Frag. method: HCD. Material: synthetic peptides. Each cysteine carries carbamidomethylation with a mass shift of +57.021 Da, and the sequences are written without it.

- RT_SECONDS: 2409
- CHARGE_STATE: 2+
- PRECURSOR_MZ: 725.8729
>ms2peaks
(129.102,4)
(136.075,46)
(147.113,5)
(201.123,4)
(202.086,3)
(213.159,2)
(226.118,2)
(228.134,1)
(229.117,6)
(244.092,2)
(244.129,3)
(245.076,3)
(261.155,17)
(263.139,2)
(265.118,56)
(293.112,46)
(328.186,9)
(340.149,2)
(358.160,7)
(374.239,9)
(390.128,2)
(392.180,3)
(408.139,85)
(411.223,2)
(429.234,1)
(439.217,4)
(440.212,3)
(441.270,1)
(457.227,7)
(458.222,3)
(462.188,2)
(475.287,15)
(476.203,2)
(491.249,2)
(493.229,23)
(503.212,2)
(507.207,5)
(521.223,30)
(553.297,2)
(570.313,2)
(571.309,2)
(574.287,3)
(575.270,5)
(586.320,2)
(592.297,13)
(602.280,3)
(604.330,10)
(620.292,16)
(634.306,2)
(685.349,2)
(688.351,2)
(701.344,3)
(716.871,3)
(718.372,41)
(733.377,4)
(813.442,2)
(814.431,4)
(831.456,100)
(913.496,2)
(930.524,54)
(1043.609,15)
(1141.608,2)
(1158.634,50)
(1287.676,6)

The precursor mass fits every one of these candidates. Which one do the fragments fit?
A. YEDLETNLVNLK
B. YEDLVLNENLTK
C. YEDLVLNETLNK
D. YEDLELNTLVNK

C, that is, YEDLVLNETLNK. Totals of matched b and y ions: 9 for A, 14 for B, 16 for C and 9 for D.

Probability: 99%
Explained peaks: 147.113 (y1), 261.155 (y2), 374.239 (y3), 475.287 (y4), 604.330 (y5), 718.372 (y6), 831.456 (y7), 930.524 (y8), 1043.609 (y9), 1158.634 (y10), 1287.676 (y11), 293.112 (b2), 408.139 (b3), 521.223 (b4), 620.292 (b5), 733.377 (b6), 129.102 (y1-18), 244.129 (y2-17), 586.320 (y5-18), 701.344 (y6-17), 813.442 (y7-18), 814.431 (y7-17), 913.496 (y8-17), 1141.608 (y10-17), 571.309 (y10-17(2+)), 390.128 (b3-18), 503.212 (b4-18), 602.280 (b5-18), 265.118 (a2), 493.229 (a4), 592.297 (a5), 716.871 (prec-18(2+)), 201.123 (internal DL-28), 213.159 (internal LV), 228.134 (internal LN), 229.117 (internal DL), 244.092 (internal NE), 245.076 (internal ED), 328.186 (internal DLV), 340.149 (internal EDL-18), 358.160 (internal EDL), 441.270 (internal DLVL), 457.227 (internal EDLV), 458.222 (internal LNET), 136.075 (Y immonium)